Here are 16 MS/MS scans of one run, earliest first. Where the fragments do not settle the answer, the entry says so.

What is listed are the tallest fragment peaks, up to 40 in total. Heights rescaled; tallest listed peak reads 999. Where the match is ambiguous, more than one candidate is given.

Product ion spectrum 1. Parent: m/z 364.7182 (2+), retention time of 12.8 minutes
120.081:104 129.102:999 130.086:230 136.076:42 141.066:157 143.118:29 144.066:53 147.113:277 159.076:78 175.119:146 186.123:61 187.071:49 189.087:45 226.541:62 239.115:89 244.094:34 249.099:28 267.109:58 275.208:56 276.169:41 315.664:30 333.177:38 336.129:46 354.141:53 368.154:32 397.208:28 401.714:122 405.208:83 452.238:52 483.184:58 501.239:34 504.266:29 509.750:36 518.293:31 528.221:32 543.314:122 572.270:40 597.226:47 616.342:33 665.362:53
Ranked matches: unidentified

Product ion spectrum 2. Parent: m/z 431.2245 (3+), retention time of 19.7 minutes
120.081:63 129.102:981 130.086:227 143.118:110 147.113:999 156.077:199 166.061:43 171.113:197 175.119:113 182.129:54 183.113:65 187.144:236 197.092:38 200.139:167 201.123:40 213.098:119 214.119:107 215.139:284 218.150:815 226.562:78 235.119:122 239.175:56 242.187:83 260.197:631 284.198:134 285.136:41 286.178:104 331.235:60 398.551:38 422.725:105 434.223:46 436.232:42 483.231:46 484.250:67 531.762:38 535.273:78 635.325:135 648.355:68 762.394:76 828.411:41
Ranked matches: none found

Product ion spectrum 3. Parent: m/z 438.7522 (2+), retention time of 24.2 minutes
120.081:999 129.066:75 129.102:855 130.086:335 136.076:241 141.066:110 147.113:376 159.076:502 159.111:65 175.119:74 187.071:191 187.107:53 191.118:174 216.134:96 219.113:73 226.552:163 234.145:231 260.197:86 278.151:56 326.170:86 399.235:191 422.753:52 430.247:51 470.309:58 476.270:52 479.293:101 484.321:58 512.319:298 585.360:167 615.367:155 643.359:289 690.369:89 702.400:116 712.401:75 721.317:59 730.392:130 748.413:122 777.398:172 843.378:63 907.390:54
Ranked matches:
* RLEIMSK, medium
Peak labels: 129.10 -> y1-H2O, 130.09 -> y1-NH3, 147.11 -> y1, 216.13 -> y2-H2O, 234.15 -> y2, 399.24 -> b3, 484.32 -> a4, 512.32 -> b4, 615.37 -> a5, 643.36 -> b5, 702.40 -> a6, 730.39 -> b6

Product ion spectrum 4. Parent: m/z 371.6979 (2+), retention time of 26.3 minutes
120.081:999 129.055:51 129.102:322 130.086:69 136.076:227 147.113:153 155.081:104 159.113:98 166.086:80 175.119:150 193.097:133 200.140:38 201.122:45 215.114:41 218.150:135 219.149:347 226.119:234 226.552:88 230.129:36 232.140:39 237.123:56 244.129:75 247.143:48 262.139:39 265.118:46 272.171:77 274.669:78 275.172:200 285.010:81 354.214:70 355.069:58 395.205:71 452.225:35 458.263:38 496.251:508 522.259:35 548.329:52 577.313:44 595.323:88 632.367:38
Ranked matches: none found

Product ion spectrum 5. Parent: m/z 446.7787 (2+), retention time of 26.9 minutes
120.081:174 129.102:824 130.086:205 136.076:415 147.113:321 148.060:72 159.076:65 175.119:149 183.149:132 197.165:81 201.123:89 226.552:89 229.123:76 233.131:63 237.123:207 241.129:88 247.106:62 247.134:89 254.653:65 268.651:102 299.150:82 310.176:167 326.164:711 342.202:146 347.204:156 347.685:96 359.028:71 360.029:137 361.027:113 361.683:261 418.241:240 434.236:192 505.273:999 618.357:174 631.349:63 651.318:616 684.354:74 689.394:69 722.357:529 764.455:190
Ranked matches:
* KLVEIYK, low
Peak labels: 129.10 -> y1-H2O, 130.09 -> y1-NH3, 136.08 -> imm Y, 147.11 -> y1, 310.18 -> y2, 764.46 -> y6

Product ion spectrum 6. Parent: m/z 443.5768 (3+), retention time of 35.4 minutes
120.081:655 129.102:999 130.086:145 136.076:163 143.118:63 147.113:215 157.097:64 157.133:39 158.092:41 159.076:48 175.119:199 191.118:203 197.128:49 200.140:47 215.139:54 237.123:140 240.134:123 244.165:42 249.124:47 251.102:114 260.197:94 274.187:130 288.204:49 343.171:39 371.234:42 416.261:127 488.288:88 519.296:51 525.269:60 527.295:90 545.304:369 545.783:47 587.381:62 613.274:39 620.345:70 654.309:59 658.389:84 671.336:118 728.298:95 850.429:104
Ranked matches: no reliable match

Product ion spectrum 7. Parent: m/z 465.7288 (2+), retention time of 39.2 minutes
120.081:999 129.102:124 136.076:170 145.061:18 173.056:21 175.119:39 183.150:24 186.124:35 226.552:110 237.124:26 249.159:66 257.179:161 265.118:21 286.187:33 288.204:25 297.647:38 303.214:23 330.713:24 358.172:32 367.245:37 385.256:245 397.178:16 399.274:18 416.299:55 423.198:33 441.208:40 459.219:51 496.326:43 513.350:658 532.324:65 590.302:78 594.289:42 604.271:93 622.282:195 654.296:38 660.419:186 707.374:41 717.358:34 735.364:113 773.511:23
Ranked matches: unknown
Several fragments fit a peptide of similar m/z: DGGKTYIFPIRK/3 at m/z 465.60, with 173.06 -> b2, 303.21 -> y2, 358.17 -> b4, 416.30 -> y3, 459.22 -> b5, 513.35 -> y4, 622.28 -> b6, 660.42 -> y5, 735.36 -> b7

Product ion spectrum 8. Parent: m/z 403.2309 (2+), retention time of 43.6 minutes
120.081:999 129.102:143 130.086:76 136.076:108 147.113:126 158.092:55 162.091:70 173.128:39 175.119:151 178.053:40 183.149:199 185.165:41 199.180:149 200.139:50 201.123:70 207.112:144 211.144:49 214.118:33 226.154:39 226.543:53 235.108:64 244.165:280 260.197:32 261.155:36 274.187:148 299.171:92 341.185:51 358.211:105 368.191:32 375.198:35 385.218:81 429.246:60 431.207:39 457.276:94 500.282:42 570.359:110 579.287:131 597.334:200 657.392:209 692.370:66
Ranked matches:
* ILGFNNK, fairly high
Peak labels: 120.08 -> imm F, 129.10 -> y1-H2O, 130.09 -> y1-NH3, 147.11 -> y1, 199.18 -> a2, 261.16 -> y2, 375.20 -> y3, 579.29 -> y5, 692.37 -> y6

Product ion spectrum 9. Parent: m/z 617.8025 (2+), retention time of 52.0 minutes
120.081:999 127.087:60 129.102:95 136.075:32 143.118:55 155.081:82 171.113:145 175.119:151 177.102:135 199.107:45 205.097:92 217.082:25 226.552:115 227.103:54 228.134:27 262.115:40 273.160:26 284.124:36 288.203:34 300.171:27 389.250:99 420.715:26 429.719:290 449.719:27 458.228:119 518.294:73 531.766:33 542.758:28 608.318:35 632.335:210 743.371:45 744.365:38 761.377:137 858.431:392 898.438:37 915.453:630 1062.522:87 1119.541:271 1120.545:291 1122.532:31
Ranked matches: not identified
Several fragments fit a peptide of similar m/z: IGFGPENETIR/2 at m/z 616.82, with 171.11 -> b2, 175.12 -> y1, 288.20 -> y2, 389.25 -> y3, 518.29 -> y4, 632.34 -> y5, 761.38 -> y6, 858.43 -> y7, 915.45 -> y8, 1062.52 -> y9, 1119.54 -> y10

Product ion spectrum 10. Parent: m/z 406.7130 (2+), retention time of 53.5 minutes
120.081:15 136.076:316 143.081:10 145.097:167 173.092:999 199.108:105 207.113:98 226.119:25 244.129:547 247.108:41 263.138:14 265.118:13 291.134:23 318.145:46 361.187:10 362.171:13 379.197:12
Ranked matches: unidentified

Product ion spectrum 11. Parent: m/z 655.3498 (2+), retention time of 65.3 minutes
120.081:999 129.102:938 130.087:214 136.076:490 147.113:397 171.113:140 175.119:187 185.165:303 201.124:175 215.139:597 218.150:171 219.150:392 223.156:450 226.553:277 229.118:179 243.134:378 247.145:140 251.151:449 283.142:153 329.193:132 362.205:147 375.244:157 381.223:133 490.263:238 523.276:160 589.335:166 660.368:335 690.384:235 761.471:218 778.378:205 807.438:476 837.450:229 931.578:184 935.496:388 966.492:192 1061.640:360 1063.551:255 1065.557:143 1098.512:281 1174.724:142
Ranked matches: unidentified
Several fragments fit a peptide of similar m/z: ELVEFSLQTNK/2 at m/z 654.35, with 147.11 -> y1, 243.13 -> b2, 362.21 -> y3, 490.26 -> y4, 837.45 -> y7, 966.49 -> y8, 1065.56 -> y9

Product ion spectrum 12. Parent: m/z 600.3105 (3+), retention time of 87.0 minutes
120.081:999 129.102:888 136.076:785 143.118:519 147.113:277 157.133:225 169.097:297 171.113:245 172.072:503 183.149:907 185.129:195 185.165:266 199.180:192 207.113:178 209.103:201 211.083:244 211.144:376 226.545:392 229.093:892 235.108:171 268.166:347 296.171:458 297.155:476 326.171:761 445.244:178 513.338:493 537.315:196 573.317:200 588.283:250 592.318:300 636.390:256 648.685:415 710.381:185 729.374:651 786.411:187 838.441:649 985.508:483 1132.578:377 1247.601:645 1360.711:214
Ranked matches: no confident match

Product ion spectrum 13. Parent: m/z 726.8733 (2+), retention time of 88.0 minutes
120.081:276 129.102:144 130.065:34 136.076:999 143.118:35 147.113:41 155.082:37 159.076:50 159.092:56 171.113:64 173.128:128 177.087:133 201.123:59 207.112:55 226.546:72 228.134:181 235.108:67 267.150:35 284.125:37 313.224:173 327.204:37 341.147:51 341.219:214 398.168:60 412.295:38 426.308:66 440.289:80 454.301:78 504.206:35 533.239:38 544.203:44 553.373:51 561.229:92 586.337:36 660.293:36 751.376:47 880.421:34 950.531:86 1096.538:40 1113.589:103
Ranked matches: no reliable match

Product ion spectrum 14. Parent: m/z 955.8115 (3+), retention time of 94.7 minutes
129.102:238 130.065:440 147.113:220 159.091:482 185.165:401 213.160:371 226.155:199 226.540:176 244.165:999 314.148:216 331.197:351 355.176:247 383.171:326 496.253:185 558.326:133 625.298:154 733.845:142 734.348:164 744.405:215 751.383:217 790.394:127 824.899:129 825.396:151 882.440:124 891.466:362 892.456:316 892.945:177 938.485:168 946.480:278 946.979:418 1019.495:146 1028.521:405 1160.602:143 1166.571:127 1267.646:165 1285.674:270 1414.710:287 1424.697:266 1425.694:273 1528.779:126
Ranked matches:
* LVVDPSNGALSDNEVDLVESYLM(ox)KGGK, low
Peak labels: 129.10 -> y1-H2O, 147.11 -> y1, 185.17 -> a2, 213.16 -> b2, 882.44 -> y8-NH3, 1028.52 -> y9

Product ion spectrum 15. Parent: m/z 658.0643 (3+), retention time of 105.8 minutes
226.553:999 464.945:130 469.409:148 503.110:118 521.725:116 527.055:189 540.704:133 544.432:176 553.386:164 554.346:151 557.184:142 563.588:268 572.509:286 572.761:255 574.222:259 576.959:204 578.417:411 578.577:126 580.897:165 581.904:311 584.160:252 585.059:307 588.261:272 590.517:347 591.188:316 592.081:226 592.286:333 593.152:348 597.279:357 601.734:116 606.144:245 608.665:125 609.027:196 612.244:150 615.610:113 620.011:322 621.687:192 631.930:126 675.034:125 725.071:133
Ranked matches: no peptide assigned

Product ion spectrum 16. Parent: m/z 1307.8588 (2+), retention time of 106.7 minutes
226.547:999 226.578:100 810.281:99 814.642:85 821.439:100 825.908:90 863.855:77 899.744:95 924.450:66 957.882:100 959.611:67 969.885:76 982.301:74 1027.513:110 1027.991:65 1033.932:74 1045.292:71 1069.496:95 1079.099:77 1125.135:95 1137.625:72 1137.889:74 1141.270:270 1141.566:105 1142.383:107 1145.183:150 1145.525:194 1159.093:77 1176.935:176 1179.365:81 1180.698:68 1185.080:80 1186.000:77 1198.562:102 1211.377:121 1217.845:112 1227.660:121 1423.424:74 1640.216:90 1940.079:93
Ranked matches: unassigned

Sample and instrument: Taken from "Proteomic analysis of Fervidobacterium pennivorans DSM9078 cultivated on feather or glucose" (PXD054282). The material is from Fervidobacterium pennivorans DSM 9078. Recorded for this sample: strain: DSM 9078; genome: CP003260. Digestion was done with trypsin. Run on Orbitrap Exploris 480.